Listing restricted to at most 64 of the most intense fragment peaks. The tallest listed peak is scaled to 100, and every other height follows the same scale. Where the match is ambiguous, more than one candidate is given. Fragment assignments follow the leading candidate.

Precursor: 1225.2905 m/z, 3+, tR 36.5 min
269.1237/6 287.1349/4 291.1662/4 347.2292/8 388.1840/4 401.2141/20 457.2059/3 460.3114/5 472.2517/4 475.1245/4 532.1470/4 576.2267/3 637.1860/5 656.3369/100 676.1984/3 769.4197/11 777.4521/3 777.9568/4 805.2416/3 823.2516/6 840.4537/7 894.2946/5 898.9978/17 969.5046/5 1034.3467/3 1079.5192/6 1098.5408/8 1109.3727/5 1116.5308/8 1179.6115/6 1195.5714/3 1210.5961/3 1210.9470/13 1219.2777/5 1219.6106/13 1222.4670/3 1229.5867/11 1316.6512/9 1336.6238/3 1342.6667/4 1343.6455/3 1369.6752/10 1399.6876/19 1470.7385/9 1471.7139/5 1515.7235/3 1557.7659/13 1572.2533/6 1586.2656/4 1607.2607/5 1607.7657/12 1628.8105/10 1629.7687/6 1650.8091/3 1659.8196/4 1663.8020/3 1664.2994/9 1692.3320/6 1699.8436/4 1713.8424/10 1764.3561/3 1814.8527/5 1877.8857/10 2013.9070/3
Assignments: none made
Matches: none found
Measured neutral mass: 3672.850 Da

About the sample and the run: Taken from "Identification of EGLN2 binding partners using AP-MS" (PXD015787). Material from Homo sapiens was analysed. Recorded for this sample: material: cell lysate GST pull-down; extract: GST affinity purification, tryptic peptides. enzyme=trypsin. The fragmentation method was HCD, and the measurements were made on Q Exactive.